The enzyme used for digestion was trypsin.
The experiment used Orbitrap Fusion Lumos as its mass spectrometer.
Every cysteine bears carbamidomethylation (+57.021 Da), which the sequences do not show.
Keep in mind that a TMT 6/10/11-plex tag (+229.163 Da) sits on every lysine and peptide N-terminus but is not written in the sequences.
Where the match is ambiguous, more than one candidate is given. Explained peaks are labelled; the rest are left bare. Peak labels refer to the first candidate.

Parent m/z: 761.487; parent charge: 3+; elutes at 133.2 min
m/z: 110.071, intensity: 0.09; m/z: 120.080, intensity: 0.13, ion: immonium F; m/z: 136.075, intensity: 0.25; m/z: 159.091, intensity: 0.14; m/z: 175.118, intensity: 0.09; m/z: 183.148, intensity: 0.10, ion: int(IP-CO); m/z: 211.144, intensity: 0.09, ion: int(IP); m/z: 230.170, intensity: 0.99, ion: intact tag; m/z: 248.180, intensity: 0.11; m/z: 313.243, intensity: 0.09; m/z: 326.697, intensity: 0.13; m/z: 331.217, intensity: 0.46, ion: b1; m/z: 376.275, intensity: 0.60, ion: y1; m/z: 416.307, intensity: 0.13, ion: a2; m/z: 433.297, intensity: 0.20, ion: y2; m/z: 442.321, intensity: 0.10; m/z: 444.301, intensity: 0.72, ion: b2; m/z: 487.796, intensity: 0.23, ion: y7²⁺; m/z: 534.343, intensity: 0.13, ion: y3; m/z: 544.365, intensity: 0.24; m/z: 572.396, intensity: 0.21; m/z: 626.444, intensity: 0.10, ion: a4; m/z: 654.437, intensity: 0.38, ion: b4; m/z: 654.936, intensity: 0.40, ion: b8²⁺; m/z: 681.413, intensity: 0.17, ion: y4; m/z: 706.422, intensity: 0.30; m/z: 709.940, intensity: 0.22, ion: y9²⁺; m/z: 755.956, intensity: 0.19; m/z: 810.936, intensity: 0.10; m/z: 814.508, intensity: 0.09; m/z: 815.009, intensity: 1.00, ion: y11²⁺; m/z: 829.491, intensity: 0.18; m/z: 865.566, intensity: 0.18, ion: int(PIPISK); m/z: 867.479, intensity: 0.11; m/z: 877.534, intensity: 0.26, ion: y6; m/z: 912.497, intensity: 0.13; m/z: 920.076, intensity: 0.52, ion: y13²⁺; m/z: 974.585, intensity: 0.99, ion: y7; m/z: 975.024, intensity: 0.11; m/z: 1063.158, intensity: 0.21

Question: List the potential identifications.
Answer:
1) TIPIPISKPPVFTGK [99%]